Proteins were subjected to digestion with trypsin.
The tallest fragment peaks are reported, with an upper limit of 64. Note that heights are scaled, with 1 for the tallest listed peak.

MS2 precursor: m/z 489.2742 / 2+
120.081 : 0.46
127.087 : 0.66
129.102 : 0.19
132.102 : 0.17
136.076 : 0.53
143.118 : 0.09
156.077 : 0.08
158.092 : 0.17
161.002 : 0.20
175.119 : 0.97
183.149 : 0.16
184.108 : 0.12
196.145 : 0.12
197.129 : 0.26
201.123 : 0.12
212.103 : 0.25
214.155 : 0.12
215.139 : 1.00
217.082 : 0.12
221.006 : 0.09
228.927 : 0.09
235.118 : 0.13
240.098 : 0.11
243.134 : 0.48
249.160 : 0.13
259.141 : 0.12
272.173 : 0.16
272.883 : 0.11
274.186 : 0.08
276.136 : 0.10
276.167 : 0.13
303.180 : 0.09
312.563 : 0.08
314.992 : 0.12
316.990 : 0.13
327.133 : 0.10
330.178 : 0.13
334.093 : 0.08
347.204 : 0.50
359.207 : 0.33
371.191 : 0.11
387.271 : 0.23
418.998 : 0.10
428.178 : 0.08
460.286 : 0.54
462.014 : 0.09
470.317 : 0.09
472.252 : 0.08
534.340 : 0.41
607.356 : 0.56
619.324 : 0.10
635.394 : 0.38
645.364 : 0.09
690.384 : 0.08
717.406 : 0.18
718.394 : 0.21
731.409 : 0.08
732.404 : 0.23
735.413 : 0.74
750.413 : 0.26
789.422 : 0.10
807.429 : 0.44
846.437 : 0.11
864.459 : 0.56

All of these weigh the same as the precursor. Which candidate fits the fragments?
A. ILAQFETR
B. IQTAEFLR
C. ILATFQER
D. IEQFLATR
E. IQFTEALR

Choice D (IEQFLATR).

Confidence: near certain
Explained peaks:
- 175.119: y1
- 276.167: y2
- 347.204: y3
- 460.286: y4
- 607.356: y5
- 735.413: y6
- 864.459: y7
- 243.134: b2
- 371.191: b3
- 158.092: y1-NH3
- 259.141: y2-NH3
- 330.178: y3-NH3
- 717.406: y6-H2O
- 718.394: y6-NH3
- 359.207: y6-H2O²⁺
- 846.437: y7-H2O
- 215.139: a2
- 276.136: internal QF
- 120.081: imm F